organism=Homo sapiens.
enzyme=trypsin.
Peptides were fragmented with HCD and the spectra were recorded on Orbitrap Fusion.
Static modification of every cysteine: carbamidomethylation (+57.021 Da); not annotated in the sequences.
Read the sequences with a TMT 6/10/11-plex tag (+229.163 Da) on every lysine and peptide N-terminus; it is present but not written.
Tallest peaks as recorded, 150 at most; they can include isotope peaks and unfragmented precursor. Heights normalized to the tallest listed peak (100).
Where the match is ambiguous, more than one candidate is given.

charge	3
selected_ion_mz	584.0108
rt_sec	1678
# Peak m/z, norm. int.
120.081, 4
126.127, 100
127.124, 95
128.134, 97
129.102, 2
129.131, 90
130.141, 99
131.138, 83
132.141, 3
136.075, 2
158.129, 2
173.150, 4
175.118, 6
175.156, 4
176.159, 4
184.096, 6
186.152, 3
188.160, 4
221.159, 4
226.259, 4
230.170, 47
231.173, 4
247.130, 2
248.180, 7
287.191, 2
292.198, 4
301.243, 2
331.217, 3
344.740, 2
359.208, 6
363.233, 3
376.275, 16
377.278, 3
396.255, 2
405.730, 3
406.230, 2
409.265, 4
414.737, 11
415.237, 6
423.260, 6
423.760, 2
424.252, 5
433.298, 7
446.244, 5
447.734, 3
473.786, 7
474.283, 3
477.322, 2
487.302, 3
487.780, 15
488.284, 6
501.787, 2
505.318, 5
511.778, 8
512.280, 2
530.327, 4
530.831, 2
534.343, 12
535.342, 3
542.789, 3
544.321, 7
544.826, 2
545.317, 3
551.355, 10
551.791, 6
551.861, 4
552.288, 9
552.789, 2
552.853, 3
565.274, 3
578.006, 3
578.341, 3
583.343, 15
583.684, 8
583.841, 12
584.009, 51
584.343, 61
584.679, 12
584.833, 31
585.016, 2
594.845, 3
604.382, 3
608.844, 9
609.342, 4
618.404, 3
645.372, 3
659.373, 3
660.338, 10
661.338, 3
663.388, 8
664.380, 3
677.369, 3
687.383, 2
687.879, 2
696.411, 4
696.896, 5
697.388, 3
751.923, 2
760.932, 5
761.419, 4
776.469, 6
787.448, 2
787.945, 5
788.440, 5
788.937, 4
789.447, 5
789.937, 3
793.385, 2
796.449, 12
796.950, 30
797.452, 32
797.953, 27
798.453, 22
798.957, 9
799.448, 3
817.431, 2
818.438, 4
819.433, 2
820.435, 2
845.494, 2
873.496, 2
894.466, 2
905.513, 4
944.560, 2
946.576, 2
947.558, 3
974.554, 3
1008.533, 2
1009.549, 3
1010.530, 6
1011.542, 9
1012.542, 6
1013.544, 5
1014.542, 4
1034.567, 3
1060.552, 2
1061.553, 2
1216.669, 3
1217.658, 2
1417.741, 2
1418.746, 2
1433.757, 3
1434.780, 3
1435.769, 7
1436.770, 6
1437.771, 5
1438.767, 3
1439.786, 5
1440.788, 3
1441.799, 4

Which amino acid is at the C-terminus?
It is lysine (K).

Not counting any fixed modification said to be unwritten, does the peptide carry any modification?
Nope.

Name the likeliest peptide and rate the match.
EKEELETGK
Posterior probability: 99%

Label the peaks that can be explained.
126.127 → reporter
130.141 → reporter
128.134 → reporter
127.124 → reporter
129.131 → reporter
131.138 → reporter
584.343 → parent+++ 13C
584.009 → parent+++
230.170 → tag ion
376.275 → y1+
487.780 → b4++
584.679 → parent+++ 13C2
534.343 → y3+
608.844 → b6++
663.388 → y4+
433.298 → y2+
544.321 → b5++
776.469 → y5+
423.260 → b3++
359.208 → b1+
488.284 → b4++ 13C
696.411 → y8++
231.173 → tag ion 13C
905.513 → y6+
609.342 → b6++ 13C
331.217 → a1+
1034.567 → y7+
659.373 → b7++
132.141 → reporter 13C
578.341 → parent-H2O+++ 13C
974.554 → b4+
578.006 → parent-H2O+++
645.372 → y4-H2O+
535.342 → y3+ 13C
377.278 → y1+ 13C
1216.669 → b6+
423.760 → b3++ 13C
544.826 → b5++ 13C
585.016 → parent+++ 13C3

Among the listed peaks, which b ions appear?
b1, b3, b4, b5, b6 and b7.

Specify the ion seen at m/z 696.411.
Assignment for m/z 696.411: y8++, i.e. the last 8 residues (KEELETGK), charge 2+.

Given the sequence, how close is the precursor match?
Calculated m/z 584.0116 implies an error of -1.3 ppm.

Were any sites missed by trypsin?
1 in total, after K2.